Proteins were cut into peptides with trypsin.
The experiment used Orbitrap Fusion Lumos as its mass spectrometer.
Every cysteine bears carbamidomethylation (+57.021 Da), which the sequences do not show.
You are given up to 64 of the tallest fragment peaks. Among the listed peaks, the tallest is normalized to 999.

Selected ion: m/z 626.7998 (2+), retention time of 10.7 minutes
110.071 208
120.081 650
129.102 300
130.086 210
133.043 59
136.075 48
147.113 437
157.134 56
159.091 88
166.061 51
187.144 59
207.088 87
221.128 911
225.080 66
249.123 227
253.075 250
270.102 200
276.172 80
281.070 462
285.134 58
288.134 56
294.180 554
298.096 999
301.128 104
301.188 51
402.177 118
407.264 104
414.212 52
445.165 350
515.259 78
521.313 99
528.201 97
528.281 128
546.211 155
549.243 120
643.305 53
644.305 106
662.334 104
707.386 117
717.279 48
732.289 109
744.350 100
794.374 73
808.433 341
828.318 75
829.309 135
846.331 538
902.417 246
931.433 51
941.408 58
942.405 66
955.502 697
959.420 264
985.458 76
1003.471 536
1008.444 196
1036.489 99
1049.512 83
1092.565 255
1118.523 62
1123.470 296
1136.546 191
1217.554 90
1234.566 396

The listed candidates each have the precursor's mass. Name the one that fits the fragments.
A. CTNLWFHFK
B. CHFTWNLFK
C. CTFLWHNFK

It is B, CHFTWNLFK. Per candidate, the matched b and y ions number 4 for A, 14 for B and 4 for C.

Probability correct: 0.99
Explained peaks:
| m/z | ion |
|---|---|
| 110.071 | Imm-H |
| 120.081 | Imm-F |
| 129.102 | y1-H2O |
| 130.086 | y1-NH3 |
| 133.043 | a1 |
| 147.113 | y1 |
| 159.091 | Imm-W |
| 221.128 | int FT-CO |
| 249.123 | int FT |
| 270.102 | a2 |
| 276.172 | y2-H2O |
| 285.134 | int HF |
| 288.134 | int TW |
| 294.180 | y2 |
| 298.096 | b2 |
| 301.128 | int WN |
| 402.177 | int TWN |
| 407.264 | y3 |
| 414.212 | int WNL |
| 445.165 | b3 |
| 515.259 | int TWNL |
| 521.313 | y4 |
| 528.201 | b4-H2O |
| 546.211 | b4 |
| 549.243 | int FTWN |
| 707.386 | y5 |
| 732.289 | b5 |
| 808.433 | y6 |
| 828.318 | b6-H2O |
| 829.309 | b6-NH3 |
| 846.331 | b6 |
| 941.408 | b7-H2O |
| 942.405 | b7-H2O isotope |
| 955.502 | y7 |
| 959.420 | b7 |
| 1092.565 | y8 |